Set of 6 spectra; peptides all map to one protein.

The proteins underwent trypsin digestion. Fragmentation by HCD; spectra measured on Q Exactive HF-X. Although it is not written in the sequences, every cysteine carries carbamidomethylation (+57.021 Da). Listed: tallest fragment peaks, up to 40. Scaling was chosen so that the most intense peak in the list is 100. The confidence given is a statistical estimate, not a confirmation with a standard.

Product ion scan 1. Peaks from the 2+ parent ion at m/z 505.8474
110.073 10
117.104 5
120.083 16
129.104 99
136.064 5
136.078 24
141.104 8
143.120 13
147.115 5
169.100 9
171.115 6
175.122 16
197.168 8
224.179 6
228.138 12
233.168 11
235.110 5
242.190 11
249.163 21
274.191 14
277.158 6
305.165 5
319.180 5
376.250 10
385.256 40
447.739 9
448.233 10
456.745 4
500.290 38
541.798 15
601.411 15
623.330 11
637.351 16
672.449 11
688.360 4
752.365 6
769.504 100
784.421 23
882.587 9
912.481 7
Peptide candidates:
1. KLPATVLLR	0.99
Annotated peaks: {"175.122": "y1", "224.179": "b2-H2O", "242.190": "b2", "376.250": "y7-H2O++", "385.256": "y7++", "601.411": "y5", "672.449": "y6", "769.504": "y7", "882.587": "y8"}

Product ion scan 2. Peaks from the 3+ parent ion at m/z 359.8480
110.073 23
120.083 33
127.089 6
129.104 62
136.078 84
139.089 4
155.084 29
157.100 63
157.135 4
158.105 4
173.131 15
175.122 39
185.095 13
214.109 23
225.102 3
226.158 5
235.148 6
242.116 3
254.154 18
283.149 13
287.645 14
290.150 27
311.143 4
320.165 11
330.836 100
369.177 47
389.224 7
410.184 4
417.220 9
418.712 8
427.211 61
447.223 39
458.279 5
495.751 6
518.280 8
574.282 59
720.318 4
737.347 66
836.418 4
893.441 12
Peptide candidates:
1. SPGVYFHDR	0.99
Annotated peaks: {"110.073": "imm H", "120.083": "imm F", "127.089": "int PG-CO", "136.078": "imm Y", "155.084": "int PG", "157.100": "a2", "158.105": "a2 13C", "175.122": "y1", "185.095": "b2", "214.109": "y3++", "242.116": "b3", "254.154": "int PGV", "283.149": "int YF-CO", "287.645": "y4++", "290.150": "y2", "311.143": "int YF", "320.165": "int GVY", "330.836": "y8+++", "369.177": "y5++", "410.184": "y3-NH3", "417.220": "int PGVY", "418.712": "y6++", "427.211": "y3", "447.223": "y7++", "495.751": "y8++", "574.282": "y4", "720.318": "y5-NH3", "737.347": "y5", "836.418": "y6", "893.441": "y7"}

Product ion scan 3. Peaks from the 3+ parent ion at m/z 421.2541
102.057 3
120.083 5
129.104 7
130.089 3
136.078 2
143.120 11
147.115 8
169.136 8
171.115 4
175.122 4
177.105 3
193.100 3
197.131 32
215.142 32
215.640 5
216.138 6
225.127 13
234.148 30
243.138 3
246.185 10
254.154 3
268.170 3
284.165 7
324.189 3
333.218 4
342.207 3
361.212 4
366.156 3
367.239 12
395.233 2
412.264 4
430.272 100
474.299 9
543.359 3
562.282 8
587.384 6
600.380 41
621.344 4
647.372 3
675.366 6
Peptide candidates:
1. VPHGGGGIILDVK	0.99
Annotated peaks: {"129.104": "y1-H2O", "130.089": "y1-NH3", "147.115": "y1", "169.136": "a2", "197.131": "b2", "246.185": "y2", "342.207": "int ILD", "361.212": "y3", "474.299": "y4", "562.282": "b7", "587.384": "y5", "647.372": "a8", "675.366": "b8"}
Another precursor seems to contribute: ELGLPVSK, charge 2, m/z 421.76; its peaks: y2 234.148, b2 243.138, y3 333.218, y4 430.272, y5 543.359, y6 600.380

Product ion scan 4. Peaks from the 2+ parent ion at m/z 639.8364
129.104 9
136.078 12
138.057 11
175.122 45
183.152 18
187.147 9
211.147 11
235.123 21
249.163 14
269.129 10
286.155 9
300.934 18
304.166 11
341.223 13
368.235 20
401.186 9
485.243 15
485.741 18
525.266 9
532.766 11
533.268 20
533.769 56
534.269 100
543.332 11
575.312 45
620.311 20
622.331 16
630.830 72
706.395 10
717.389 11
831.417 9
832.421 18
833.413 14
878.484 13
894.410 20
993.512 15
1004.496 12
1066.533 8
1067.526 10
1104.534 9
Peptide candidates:
1. ERDATYSAPLR	0.99
Annotated peaks: {"136.078": "imm Y", "175.122": "y1", "269.129": "b2-NH3", "286.155": "b2", "368.235": "y3-NH3", "401.186": "b3", "543.332": "y5", "575.312": "y10++", "630.830": "prec-H2O++", "706.395": "y6", "878.484": "y8", "894.410": "b8", "993.512": "y9", "1104.534": "b10"}

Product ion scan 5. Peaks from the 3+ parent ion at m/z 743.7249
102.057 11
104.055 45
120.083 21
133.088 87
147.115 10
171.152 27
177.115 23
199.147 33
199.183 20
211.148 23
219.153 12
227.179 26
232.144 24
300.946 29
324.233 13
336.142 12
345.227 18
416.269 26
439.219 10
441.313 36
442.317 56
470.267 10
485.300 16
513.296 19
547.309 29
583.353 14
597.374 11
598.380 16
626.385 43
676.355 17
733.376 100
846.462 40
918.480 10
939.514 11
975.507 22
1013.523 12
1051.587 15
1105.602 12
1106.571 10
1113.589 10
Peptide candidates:
1. VVVGDILADGPSMELGEMALGR	0.99
Annotated peaks: {"102.057": "imm E", "104.055": "imm M", "171.152": "a2", "199.147": "b2", "199.183": "int IL-CO", "227.179": "int IL", "232.144": "y2", "345.227": "y3", "416.269": "y4", "470.267": "b5", "547.309": "y5", "583.353": "b6", "676.355": "y6", "733.376": "y7", "846.462": "y8", "975.507": "y9", "1105.602": "b12-H2O"}

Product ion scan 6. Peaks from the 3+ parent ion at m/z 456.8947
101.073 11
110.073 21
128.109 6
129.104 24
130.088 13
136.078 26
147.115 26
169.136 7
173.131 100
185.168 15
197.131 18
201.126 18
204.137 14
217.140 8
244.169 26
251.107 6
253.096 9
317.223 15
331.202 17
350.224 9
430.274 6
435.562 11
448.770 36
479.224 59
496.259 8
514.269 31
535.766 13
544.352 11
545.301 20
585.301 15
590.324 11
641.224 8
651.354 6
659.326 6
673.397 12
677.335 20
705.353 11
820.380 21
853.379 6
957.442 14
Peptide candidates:
1. ERLDYM(+15.99)DVSPK	0.99
Annotated peaks: {"129.104": "y1-H2O", "130.088": "y1-NH3", "136.078": "imm Y", "147.115": "y1", "244.169": "y2", "331.202": "y3", "430.274": "y4", "435.562": "prec-CH4SO+++", "496.259": "b4-H2O", "514.269": "b4", "545.301": "y5", "659.326": "b5-H2O", "677.335": "b5"}

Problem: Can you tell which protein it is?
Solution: DNA-directed RNA polymerase subunit beta (rpoB, A0A1D2JV75, Brochothrix thermosphacta).

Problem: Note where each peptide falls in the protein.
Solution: ERDATYSAPLR (83-93), SPGVYFHDR (141-149), KLPATVLLR (189-197), ERLDYMDVSPK (604-614), VVVGDILADGPSMELGEMALGR (734-755), VPHGGGGIILDVK (877-889).

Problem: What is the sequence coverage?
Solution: 75 of 1186 residues, which is 6%.